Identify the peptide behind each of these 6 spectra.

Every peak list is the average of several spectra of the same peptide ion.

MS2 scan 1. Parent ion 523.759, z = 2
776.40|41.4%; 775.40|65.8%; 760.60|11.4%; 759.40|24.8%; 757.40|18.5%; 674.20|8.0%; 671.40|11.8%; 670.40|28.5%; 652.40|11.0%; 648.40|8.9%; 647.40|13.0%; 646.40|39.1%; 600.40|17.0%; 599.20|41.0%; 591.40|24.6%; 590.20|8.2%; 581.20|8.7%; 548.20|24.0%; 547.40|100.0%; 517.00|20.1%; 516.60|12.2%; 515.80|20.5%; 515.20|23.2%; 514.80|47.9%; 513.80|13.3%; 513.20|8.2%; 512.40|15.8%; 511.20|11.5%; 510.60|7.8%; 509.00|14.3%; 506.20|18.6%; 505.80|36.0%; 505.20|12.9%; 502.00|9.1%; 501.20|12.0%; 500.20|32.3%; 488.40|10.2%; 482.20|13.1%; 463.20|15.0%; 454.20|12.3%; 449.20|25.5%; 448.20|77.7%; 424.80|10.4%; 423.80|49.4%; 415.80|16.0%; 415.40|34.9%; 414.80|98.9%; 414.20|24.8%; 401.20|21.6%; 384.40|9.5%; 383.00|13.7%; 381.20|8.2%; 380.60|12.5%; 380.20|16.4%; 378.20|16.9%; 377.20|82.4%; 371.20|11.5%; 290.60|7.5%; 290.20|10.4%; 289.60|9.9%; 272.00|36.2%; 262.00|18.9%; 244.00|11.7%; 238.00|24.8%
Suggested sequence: DGVEVVASDR (99%)
Backbone bonds with an ion: 6 of 9
Order not shown by the fragments: D1-V3, D9-R10
Fragment ions:
776.40|41.4% y7 isotope; 775.40|65.8% y7; 760.60|11.4% n/a; 759.40|24.8% n/a; 757.40|18.5% b8; 674.20|8.0% n/a; 671.40|11.8% b7 isotope; 670.40|28.5% b7; 652.40|11.0% n/a; 648.40|8.9% n/a; 647.40|13.0% y6 isotope; 646.40|39.1% y6; 600.40|17.0% n/a; 599.20|41.0% b6; 591.40|24.6% n/a; 590.20|8.2% n/a; 581.20|8.7% n/a; 548.20|24.0% n/a; 547.40|100.0% y5; 517.00|20.1% n/a; 516.60|12.2% n/a; 515.80|20.5% n/a; 515.20|23.2% n/a; 514.80|47.9% precursor-H2O++; 513.80|13.3% n/a; 513.20|8.2% n/a; 512.40|15.8% n/a; 511.20|11.5% n/a; 510.60|7.8% n/a; 509.00|14.3% n/a; 506.20|18.6% n/a; 505.80|36.0% n/a; 505.20|12.9% n/a; 502.00|9.1% n/a; 501.20|12.0% b5 isotope; 500.20|32.3% b5; 488.40|10.2% n/a; 482.20|13.1% b5-H2O; 463.20|15.0% n/a; 454.20|12.3% n/a; 449.20|25.5% y4 isotope; 448.20|77.7% y4; 424.80|10.4% n/a; 423.80|49.4% n/a; 415.80|16.0% n/a; 415.40|34.9% n/a; 414.80|98.9% n/a; 414.20|24.8% n/a; 401.20|21.6% b4; 384.40|9.5% n/a; 383.00|13.7% n/a; 381.20|8.2% n/a; 380.60|12.5% n/a; 380.20|16.4% n/a; 378.20|16.9% y3 isotope; 377.20|82.4% y3; 371.20|11.5% n/a; 290.60|7.5% n/a; 290.20|10.4% y2; 289.60|9.9% n/a; 272.00|36.2% b3; 262.00|18.9% n/a; 244.00|11.7% n/a; 238.00|24.8% n/a

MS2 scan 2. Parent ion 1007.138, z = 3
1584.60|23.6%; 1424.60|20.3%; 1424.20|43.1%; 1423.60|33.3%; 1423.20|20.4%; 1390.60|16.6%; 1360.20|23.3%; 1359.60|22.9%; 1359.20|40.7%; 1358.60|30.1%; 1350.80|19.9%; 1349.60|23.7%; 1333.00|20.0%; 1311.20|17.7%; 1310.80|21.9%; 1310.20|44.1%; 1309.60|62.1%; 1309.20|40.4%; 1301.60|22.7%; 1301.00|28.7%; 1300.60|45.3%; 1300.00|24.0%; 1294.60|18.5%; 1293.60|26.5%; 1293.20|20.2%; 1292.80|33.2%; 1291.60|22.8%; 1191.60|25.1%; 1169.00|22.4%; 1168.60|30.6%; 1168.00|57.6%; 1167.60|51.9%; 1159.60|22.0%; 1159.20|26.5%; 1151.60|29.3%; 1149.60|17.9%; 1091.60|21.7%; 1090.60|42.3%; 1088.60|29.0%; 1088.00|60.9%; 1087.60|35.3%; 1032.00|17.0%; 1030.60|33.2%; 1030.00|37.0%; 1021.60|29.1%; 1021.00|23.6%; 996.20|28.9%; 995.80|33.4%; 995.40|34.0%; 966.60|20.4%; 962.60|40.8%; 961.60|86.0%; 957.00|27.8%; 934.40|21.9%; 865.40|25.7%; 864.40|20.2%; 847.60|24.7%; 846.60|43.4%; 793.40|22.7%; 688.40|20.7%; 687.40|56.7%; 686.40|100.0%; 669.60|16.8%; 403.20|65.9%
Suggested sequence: IQLYDKGDFAGQVYETTEDC[Carbamidomethyl]PSVVER (90%)
Backbone bonds with an ion: 10 of 25
Order not shown by the fragments: I1-A10, G11-E15, P21-V23
Fragment ions:
1584.60|23.6% n/a; 1424.60|20.3% n/a; 1424.20|43.1% n/a; 1423.60|33.3% b25++; 1423.20|20.4% n/a; 1390.60|16.6% n/a; 1360.20|23.3% n/a; 1359.60|22.9% n/a; 1359.20|40.7% n/a; 1358.60|30.1% b24++; 1350.80|19.9% n/a; 1349.60|23.7% n/a; 1333.00|20.0% n/a; 1311.20|17.7% n/a; 1310.80|21.9% n/a; 1310.20|44.1% n/a; 1309.60|62.1% n/a; 1309.20|40.4% b23++; 1301.60|22.7% n/a; 1301.00|28.7% n/a; 1300.60|45.3% n/a; 1300.00|24.0% n/a; 1294.60|18.5% n/a; 1293.60|26.5% n/a; 1293.20|20.2% n/a; 1292.80|33.2% y11; 1291.60|22.8% n/a; 1191.60|25.1% y10; 1169.00|22.4% n/a; 1168.60|30.6% n/a; 1168.00|57.6% b20++; 1167.60|51.9% n/a; 1159.60|22.0% n/a; 1159.20|26.5% n/a; 1151.60|29.3% b10; 1149.60|17.9% n/a; 1091.60|21.7% y9 isotope; 1090.60|42.3% y9; 1088.60|29.0% n/a; 1088.00|60.9% n/a; 1087.60|35.3% b19++; 1032.00|17.0% n/a; 1030.60|33.2% n/a; 1030.00|37.0% b18++; 1021.60|29.1% n/a; 1021.00|23.6% n/a; 996.20|28.9% n/a; 995.80|33.4% n/a; 995.40|34.0% n/a; 966.60|20.4% n/a; 962.60|40.8% y8 isotope; 961.60|86.0% y8; 957.00|27.8% n/a; 934.40|21.9% n/a; 865.40|25.7% n/a; 864.40|20.2% b15++; 847.60|24.7% y7 isotope; 846.60|43.4% y7; 793.40|22.7% n/a; 688.40|20.7% n/a; 687.40|56.7% y6 isotope; 686.40|100.0% y6; 669.60|16.8% n/a; 403.20|65.9% y3

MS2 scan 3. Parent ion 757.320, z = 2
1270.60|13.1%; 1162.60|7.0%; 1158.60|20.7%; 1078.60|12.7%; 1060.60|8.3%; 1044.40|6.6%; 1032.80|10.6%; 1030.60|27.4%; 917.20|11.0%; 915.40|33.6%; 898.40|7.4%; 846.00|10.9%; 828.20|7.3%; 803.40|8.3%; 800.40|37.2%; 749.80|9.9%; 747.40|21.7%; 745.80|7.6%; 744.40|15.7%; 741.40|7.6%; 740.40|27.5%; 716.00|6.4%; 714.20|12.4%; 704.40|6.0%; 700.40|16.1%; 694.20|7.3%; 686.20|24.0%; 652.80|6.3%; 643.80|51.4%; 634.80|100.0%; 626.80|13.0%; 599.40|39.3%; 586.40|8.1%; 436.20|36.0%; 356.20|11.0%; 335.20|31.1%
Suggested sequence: NIQQDDGGSYTC[Carbamidomethyl]R (99%)
Backbone bonds with an ion: 9 of 12
Order not shown by the fragments: S9-Y10, C12-R13
Fragment ions:
1270.60|13.1% n/a; 1162.60|7.0% b11-NH3; 1158.60|20.7% y10; 1078.60|12.7% b10; 1060.60|8.3% b10-H2O; 1044.40|6.6% n/a; 1032.80|10.6% n/a; 1030.60|27.4% y9; 917.20|11.0% n/a; 915.40|33.6% y8; 898.40|7.4% n/a; 846.00|10.9% n/a; 828.20|7.3% b8; 803.40|8.3% n/a; 800.40|37.2% y7; 749.80|9.9% n/a; 747.40|21.7% n/a; 745.80|7.6% n/a; 744.40|15.7% n/a; 741.40|7.6% n/a; 740.40|27.5% n/a; 716.00|6.4% n/a; 714.20|12.4% b6; 704.40|6.0% n/a; 700.40|16.1% y12++; 694.20|7.3% n/a; 686.20|24.0% y5; 652.80|6.3% n/a; 643.80|51.4% y11++; 634.80|100.0% y11-H2O++; 626.80|13.0% n/a; 599.40|39.3% y4 or b5; 586.40|8.1% n/a; 436.20|36.0% y3; 356.20|11.0% b3; 335.20|31.1% y2

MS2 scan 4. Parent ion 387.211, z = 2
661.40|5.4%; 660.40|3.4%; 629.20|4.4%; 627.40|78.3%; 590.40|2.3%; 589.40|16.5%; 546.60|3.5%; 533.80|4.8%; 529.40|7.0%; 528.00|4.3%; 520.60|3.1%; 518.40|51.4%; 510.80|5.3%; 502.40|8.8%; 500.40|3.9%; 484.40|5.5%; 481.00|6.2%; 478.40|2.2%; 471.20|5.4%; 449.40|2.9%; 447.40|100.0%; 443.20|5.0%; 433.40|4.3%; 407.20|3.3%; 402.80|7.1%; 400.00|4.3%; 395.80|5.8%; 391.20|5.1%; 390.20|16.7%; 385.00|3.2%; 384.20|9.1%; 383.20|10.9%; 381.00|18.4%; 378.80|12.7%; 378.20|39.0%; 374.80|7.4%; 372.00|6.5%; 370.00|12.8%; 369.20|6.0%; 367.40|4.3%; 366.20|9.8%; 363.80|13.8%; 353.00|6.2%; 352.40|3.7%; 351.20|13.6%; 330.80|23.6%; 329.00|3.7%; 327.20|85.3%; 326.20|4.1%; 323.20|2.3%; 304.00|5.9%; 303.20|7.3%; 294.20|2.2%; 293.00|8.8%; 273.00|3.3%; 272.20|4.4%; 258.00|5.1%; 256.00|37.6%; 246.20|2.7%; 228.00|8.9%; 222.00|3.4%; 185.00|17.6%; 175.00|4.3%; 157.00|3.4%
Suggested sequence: [Acetyl]-AAAAGSGVK (99%)
Backbone bonds with an ion: 8 of 8
Order not shown by the fragments: none
Fragment ions:
661.40|5.4% n/a; 660.40|3.4% y8; 629.20|4.4% n/a; 627.40|78.3% b8; 590.40|2.3% y7 isotope; 589.40|16.5% y7; 546.60|3.5% n/a; 533.80|4.8% n/a; 529.40|7.0% n/a; 528.00|4.3% n/a; 520.60|3.1% n/a; 518.40|51.4% y6; 510.80|5.3% n/a; 502.40|8.8% n/a; 500.40|3.9% n/a; 484.40|5.5% n/a; 481.00|6.2% n/a; 478.40|2.2% n/a; 471.20|5.4% b6; 449.40|2.9% n/a; 447.40|100.0% y5; 443.20|5.0% n/a; 433.40|4.3% n/a; 407.20|3.3% n/a; 402.80|7.1% n/a; 400.00|4.3% n/a; 395.80|5.8% n/a; 391.20|5.1% y4 isotope; 390.20|16.7% y4; 385.00|3.2% n/a; 384.20|9.1% n/a; 383.20|10.9% n/a; 381.00|18.4% n/a; 378.80|12.7% n/a; 378.20|39.0% precursor-H2O++; 374.80|7.4% n/a; 372.00|6.5% n/a; 370.00|12.8% n/a; 369.20|6.0% n/a; 367.40|4.3% n/a; 366.20|9.8% b5-H2O; 363.80|13.8% n/a; 353.00|6.2% n/a; 352.40|3.7% n/a; 351.20|13.6% n/a; 330.80|23.6% y8++; 329.00|3.7% n/a; 327.20|85.3% b4; 326.20|4.1% n/a; 323.20|2.3% n/a; 304.00|5.9% n/a; 303.20|7.3% y3; 294.20|2.2% n/a; 293.00|8.8% n/a; 273.00|3.3% n/a; 272.20|4.4% n/a; 258.00|5.1% n/a; 256.00|37.6% b3; 246.20|2.7% y2; 228.00|8.9% a3 or y2-H2O; 222.00|3.4% n/a; 185.00|17.6% b2; 175.00|4.3% n/a; 157.00|3.4% n/a

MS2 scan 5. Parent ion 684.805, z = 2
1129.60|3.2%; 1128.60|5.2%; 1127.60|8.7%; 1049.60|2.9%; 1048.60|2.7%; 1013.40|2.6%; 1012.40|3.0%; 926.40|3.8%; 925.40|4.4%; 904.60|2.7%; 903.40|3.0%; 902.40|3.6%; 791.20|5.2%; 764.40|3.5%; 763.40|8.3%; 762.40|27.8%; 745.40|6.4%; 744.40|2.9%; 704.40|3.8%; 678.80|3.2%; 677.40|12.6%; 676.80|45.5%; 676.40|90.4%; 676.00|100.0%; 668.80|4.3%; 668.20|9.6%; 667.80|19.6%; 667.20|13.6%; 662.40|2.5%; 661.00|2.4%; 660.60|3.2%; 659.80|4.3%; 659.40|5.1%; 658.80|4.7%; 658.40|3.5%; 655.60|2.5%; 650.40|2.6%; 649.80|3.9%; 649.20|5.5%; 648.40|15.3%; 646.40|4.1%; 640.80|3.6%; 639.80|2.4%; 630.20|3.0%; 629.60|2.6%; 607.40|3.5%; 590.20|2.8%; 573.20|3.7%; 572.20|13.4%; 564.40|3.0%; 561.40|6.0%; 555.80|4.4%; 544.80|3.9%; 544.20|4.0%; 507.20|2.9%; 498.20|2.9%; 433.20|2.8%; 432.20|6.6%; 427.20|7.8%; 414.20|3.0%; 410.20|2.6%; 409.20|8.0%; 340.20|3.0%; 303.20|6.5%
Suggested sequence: QIDSYNSEEQR (99%)
Backbone bonds with an ion: 8 of 10
Order not shown by the fragments: Q1-I2, Q10-R11
Fragment ions:
1129.60|3.2% n/a; 1128.60|5.2% y9 isotope; 1127.60|8.7% y9; 1049.60|2.9% n/a; 1048.60|2.7% b9-H2O; 1013.40|2.6% n/a; 1012.40|3.0% y8; 926.40|3.8% n/a; 925.40|4.4% y7; 904.60|2.7% n/a; 903.40|3.0% n/a; 902.40|3.6% n/a; 791.20|5.2% n/a; 764.40|3.5% n/a; 763.40|8.3% y6 isotope; 762.40|27.8% y6; 745.40|6.4% y6-NH3; 744.40|2.9% y6-H2O; 704.40|3.8% b6-NH3; 678.80|3.2% n/a; 677.40|12.6% n/a; 676.80|45.5% n/a; 676.40|90.4% n/a; 676.00|100.0% precursor-H2O++; 668.80|4.3% n/a; 668.20|9.6% n/a; 667.80|19.6% n/a; 667.20|13.6% n/a; 662.40|2.5% n/a; 661.00|2.4% n/a; 660.60|3.2% n/a; 659.80|4.3% n/a; 659.40|5.1% n/a; 658.80|4.7% n/a; 658.40|3.5% n/a; 655.60|2.5% n/a; 650.40|2.6% n/a; 649.80|3.9% n/a; 649.20|5.5% n/a; 648.40|15.3% y5; 646.40|4.1% n/a; 640.80|3.6% n/a; 639.80|2.4% n/a; 630.20|3.0% n/a; 629.60|2.6% n/a; 607.40|3.5% b5; 590.20|2.8% n/a; 573.20|3.7% n/a; 572.20|13.4% n/a; 564.40|3.0% n/a; 561.40|6.0% y4; 555.80|4.4% n/a; 544.80|3.9% n/a; 544.20|4.0% n/a; 507.20|2.9% n/a; 498.20|2.9% n/a; 433.20|2.8% n/a; 432.20|6.6% y3; 427.20|7.8% b4-NH3; 414.20|3.0% y3-H2O; 410.20|2.6% n/a; 409.20|8.0% n/a; 340.20|3.0% b3-NH3; 303.20|6.5% y2

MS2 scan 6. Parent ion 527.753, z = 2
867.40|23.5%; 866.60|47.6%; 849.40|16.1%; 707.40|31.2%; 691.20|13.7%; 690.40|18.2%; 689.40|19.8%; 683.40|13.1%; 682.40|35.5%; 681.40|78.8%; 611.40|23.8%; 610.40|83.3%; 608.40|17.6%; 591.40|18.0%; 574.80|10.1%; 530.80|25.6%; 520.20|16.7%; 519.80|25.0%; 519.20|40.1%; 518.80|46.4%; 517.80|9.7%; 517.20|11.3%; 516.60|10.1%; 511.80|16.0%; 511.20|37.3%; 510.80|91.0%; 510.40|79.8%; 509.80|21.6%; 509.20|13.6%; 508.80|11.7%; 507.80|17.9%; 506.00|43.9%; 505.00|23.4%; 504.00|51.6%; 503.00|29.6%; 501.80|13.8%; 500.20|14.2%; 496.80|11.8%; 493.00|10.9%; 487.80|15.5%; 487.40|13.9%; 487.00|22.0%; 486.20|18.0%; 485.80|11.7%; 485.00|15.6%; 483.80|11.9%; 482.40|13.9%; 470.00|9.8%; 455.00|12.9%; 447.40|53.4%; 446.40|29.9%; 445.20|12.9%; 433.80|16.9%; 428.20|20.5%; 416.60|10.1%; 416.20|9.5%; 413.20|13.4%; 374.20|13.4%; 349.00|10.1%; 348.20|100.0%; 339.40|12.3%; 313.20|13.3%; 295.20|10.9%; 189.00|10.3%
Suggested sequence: GMGQAYVSNK (99%)
Backbone bonds with an ion: 5 of 9
Order not shown by the fragments: G1-M2, G3-Q4, S8-K10
Fragment ions:
867.40|23.5% y8 isotope; 866.60|47.6% y8; 849.40|16.1% n/a; 707.40|31.2% b7; 691.20|13.7% n/a; 690.40|18.2% n/a; 689.40|19.8% b7-H2O; 683.40|13.1% n/a; 682.40|35.5% y6 isotope; 681.40|78.8% y6; 611.40|23.8% y5 isotope; 610.40|83.3% y5; 608.40|17.6% b6; 591.40|18.0% n/a; 574.80|10.1% n/a; 530.80|25.6% n/a; 520.20|16.7% n/a; 519.80|25.0% n/a; 519.20|40.1% n/a; 518.80|46.4% precursor-H2O++; 517.80|9.7% n/a; 517.20|11.3% n/a; 516.60|10.1% n/a; 511.80|16.0% n/a; 511.20|37.3% n/a; 510.80|91.0% n/a; 510.40|79.8% n/a; 509.80|21.6% n/a; 509.20|13.6% n/a; 508.80|11.7% n/a; 507.80|17.9% n/a; 506.00|43.9% n/a; 505.00|23.4% n/a; 504.00|51.6% n/a; 503.00|29.6% n/a; 501.80|13.8% n/a; 500.20|14.2% n/a; 496.80|11.8% n/a; 493.00|10.9% n/a; 487.80|15.5% n/a; 487.40|13.9% n/a; 487.00|22.0% n/a; 486.20|18.0% n/a; 485.80|11.7% n/a; 485.00|15.6% n/a; 483.80|11.9% n/a; 482.40|13.9% n/a; 470.00|9.8% n/a; 455.00|12.9% n/a; 447.40|53.4% y4; 446.40|29.9% n/a; 445.20|12.9% b5; 433.80|16.9% y8++; 428.20|20.5% b5-NH3; 416.60|10.1% n/a; 416.20|9.5% n/a; 413.20|13.4% n/a; 374.20|13.4% b4; 349.00|10.1% n/a; 348.20|100.0% y3; 339.40|12.3% n/a; 313.20|13.3% n/a; 295.20|10.9% n/a; 189.00|10.3% b2

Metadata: Species of origin: Danio rerio. The peptide ions were fragmented by CID. MS2 resolution: low (0.5 m/z tolerance).